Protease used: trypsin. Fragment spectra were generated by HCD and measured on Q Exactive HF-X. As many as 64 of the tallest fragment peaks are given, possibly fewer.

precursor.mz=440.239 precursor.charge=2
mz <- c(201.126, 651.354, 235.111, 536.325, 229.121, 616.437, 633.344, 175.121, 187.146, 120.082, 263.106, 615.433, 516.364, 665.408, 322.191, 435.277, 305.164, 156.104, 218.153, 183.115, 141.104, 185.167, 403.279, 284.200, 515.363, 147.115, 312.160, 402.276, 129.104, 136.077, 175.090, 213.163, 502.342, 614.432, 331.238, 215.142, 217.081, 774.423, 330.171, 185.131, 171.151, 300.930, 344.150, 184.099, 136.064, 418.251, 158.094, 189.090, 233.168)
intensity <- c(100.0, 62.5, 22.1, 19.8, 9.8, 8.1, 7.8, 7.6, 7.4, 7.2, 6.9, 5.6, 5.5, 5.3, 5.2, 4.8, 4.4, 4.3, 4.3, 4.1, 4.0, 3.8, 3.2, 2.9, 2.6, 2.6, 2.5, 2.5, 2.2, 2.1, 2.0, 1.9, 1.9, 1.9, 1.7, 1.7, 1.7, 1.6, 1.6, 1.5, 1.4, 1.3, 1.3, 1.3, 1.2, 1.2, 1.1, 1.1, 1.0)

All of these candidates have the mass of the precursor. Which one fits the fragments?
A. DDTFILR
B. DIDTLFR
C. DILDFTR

B, i.e. DIDTLFR.

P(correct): 99%
Matched peaks: a2 (201.126), y5 (651.354), y4 (536.325), b2 (229.121), y5-H2O (633.344), y1 (175.121), TL-CO internal (187.146), immonium F (120.082), y2 (322.191), y3 (435.277), y2-NH3 (305.164), IDT-H2O internal (312.160), TL internal (215.142), IDT internal (330.171), b3 (344.150), y3-NH3 (418.251), y1-NH3 (158.094)
Probable co-eluting peptide: DFVIAIAK [z=2] - y1 (147.115), y2 (218.153), b2 (263.106), y3 (331.238), y4 (402.276), y5 (515.363), y6 (614.432)